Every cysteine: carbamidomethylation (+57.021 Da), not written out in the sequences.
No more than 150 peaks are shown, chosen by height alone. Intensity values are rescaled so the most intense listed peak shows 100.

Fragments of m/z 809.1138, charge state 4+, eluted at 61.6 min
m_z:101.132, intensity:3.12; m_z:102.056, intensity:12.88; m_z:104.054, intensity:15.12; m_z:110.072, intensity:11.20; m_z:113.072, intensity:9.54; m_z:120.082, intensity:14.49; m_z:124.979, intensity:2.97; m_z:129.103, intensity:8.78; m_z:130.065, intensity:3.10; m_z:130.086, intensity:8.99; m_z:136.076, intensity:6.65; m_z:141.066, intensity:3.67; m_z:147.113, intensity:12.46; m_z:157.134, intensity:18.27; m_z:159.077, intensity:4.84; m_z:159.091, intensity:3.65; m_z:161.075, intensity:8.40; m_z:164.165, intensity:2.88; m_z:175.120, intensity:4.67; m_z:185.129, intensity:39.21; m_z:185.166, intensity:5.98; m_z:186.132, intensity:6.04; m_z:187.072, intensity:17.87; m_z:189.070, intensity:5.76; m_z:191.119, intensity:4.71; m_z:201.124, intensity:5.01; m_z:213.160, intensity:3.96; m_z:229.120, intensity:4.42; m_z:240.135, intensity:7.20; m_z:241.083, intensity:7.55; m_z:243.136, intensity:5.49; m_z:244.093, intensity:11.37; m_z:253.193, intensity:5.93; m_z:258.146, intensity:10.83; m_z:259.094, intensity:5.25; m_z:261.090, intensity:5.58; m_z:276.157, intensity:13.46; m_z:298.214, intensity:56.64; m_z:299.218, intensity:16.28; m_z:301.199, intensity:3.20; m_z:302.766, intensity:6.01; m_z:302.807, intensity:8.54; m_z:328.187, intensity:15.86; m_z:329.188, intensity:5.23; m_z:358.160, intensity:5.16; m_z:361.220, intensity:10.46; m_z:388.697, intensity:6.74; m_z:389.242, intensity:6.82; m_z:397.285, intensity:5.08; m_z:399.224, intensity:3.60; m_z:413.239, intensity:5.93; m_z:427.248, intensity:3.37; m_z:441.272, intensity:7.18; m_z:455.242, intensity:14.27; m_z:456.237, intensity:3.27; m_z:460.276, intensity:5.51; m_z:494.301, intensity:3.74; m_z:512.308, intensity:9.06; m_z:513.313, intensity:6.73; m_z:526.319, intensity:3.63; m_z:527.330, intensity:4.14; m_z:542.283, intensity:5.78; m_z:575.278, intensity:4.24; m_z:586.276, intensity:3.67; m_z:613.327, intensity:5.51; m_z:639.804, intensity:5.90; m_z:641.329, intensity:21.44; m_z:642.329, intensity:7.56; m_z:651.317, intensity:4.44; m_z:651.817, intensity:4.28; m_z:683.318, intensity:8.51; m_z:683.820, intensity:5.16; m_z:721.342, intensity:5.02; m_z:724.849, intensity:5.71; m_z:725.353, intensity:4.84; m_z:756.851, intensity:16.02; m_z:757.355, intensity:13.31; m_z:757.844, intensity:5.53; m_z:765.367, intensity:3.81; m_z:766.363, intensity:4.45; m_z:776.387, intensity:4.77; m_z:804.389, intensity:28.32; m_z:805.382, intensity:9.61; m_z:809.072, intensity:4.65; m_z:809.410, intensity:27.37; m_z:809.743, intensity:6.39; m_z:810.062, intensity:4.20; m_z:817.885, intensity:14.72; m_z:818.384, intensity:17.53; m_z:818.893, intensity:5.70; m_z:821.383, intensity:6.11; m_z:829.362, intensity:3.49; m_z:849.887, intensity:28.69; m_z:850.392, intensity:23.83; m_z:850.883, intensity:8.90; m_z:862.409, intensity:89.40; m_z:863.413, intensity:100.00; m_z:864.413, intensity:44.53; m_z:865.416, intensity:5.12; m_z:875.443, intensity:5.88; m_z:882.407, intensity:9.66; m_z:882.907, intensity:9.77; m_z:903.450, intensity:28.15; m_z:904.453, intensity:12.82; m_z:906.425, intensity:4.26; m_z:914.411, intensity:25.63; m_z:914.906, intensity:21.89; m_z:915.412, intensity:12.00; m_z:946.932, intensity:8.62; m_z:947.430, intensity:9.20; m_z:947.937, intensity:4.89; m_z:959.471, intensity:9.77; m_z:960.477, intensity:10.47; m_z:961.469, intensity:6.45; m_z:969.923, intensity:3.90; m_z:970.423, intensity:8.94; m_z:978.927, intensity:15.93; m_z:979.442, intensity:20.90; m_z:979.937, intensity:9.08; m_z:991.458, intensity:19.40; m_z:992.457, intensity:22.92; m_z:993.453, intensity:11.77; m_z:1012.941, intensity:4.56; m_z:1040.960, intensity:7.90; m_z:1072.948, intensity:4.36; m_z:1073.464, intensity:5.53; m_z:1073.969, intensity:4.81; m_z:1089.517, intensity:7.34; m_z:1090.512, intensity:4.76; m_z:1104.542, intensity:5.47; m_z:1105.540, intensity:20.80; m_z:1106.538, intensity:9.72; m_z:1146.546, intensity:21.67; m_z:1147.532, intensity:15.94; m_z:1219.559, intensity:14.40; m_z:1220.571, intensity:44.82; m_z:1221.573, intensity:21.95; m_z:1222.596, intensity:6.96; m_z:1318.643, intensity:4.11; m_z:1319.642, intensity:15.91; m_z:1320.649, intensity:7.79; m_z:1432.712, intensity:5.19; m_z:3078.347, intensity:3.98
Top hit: AFVHWYVGEGMEEGEFSEAREDM(+15.99)AALEK 0.99
Modified residues: oxidation on M23 | Elemental formula: C142H205N35O48S2 | Calculated mass: 3232.4118 Da | Intensity explained: 38% | Bonds covered: 19 of 27 | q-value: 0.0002 | Order not shown by the fragments: A1-H4, A19-A24
Annotated peaks:
* 102.056 = imm(E)
* 104.054 = imm(M)
* 110.072 = imm(H)
* 120.082 = imm(F)
* 129.103 = y1-H2O+
* 130.086 = y1-NH3+
* 136.076 = imm(Y)
* 147.113 = y1+
* 159.091 = imm(W)
* 191.119 = a2+
* 244.093 = internal GEG
* 258.146 = y2-H2O+
* 276.157 = y2+
* 389.242 = y3+
* 427.248 = a4+
* 455.242 = b4+
* 460.276 = y4+
* 575.278 = y10++
* 586.276 = internal VHWY
* 613.327 = a5+
* 639.804 = y11++
* 641.329 = b5+
* 642.329 = b5+ iso1
* 651.317 = y12-CH4SO++
* 651.817 = y12-CH4SO++ iso1
* 683.318 = y12++
* 683.820 = y12++ iso1
* 756.851 = y13++
* 757.355 = y13++ iso1
* 776.387 = a6+
* 804.389 = b6+
* 817.885 = y15-CH4SO++
* 818.384 = y15-CH4SO++ iso1
* 818.893 = y15-CH4SO++ iso2
* 821.383 = y14++
* 849.887 = y15++
* 850.392 = y15++ iso1
* 882.407 = y16-CH4SO++
* 882.907 = y16-CH4SO++ iso1
* 903.450 = b7+
* 904.453 = b7+ iso1
* 914.411 = y16++
* 914.906 = y16++ iso1
* 915.412 = y16++ iso2
* 946.932 = y17-CH4SO++
* 947.430 = y17-CH4SO++ iso1
* 947.937 = y17-CH4SO++ iso2
* 960.477 = b8+
* 969.923 = y17-H2O++
* 970.423 = y17-NH3++
* 978.927 = y17++
* 1040.960 = y19-CH4SO++
* 1072.948 = y19++
* 1089.517 = b9+
* 1090.512 = b9+ iso1
* 1146.546 = b10+
Probable second peptide in the scan: AILVDLEPGTMDSVR, charge 2, m/z 808.43; its peaks: y1+ 175.120, b2+ 185.129, b3+ 298.214, y3+ 361.220, b4+ 397.285, b5+ 512.308, y8+ 862.409, y9+ 991.458, y10+ 1104.542, y11+ 1219.559

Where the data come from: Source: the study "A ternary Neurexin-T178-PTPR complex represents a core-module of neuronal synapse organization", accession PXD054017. Species listed for the study: Mus musculus and Rattus norvegicus. Proteins were subjected to digestion with trypsin. MS2 fragmentation method: HCD.